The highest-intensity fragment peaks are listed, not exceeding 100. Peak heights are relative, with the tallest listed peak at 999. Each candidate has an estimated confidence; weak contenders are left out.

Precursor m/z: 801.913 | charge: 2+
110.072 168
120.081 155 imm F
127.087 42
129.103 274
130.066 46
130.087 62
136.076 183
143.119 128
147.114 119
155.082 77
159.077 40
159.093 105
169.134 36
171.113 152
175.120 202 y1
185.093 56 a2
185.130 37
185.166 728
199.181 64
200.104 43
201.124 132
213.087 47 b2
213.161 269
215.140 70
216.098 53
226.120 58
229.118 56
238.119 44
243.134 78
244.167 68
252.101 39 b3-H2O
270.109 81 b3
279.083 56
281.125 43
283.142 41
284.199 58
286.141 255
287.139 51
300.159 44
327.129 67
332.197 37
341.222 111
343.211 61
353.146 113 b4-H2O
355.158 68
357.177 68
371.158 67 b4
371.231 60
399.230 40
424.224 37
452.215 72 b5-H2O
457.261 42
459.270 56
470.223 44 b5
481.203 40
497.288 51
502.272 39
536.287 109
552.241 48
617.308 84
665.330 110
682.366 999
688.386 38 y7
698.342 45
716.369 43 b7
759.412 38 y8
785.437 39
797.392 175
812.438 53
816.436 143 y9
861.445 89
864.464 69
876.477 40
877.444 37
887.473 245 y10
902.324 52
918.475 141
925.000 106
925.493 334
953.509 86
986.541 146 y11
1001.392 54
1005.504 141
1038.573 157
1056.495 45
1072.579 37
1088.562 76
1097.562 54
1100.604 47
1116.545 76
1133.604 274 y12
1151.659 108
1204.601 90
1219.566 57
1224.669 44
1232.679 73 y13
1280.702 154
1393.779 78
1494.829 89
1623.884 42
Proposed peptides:
#1 DPGTVFVAGATGQAGVR 98%
Molecular formula: C69H111N21O23
Calculated mass: 1601.8162 Da
Share of listed intensity explained: 18%
Bond coverage: 10 of 16
Residues the ladder does not order: D1-P2, T11-V16

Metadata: Peptides were generated by digestion with trypsin. Fragmented using HCD.